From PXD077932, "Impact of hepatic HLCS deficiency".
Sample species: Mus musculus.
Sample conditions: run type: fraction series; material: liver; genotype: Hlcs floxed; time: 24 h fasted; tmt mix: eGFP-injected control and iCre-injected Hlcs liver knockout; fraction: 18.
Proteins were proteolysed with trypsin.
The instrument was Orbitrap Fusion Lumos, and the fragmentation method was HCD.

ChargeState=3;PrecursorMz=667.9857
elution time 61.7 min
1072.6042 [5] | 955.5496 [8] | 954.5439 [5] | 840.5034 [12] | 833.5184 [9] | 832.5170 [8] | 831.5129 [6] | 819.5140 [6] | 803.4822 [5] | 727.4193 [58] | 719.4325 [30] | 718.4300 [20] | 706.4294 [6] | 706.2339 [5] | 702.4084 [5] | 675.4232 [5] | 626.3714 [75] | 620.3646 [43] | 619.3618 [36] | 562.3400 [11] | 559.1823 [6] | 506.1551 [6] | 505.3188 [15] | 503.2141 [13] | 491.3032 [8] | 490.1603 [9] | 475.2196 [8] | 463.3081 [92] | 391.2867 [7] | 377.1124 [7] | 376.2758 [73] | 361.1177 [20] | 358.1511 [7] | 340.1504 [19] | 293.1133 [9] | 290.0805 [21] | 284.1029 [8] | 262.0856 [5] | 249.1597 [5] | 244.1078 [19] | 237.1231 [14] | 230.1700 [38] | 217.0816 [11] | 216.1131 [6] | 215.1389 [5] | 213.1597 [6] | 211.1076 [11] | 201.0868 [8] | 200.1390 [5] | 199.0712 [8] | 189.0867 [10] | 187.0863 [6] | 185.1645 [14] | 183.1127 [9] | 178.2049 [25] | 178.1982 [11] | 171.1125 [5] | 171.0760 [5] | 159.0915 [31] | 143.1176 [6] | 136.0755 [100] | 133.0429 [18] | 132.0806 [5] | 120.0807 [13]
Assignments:
133.0429 imm(C(cam))
136.0755 imm(Y)
159.0915 imm(W)
189.0867 a2
199.0712 b2-H2O
201.0868 int EA
215.1389 int LT
216.1131 int GW-CO
217.0816 b2
230.1700 cleaved tag
244.1078 int GW
262.0856 int EC(cam)-CO
290.0805 int EC(cam)
358.1511 int GWN
361.1177 int C(cam)EA
376.2758 y1
377.1124 b3
463.3081 y2
490.1603 int EC(cam)EA
506.1551 b4
559.1823 b5-H2O
626.3714 y3
706.2339 b6
727.4193 y4
840.5034 y5
954.5439 y6
What it could be:
1. SEC(cam)EAEVGWNLTYSK(tmt), 99%
PTMs: carbamidomethylation on C3 and a TMT 6/10/11-plex tag on K15; Formula: C84[13C]4H133N20[15N]O30S; Theoretical neutral mass: 2000.9352 Da; Bonds covered: 10 of 14; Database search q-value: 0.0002; Order taken from the database: S1-E2, A5-E6, V7-W9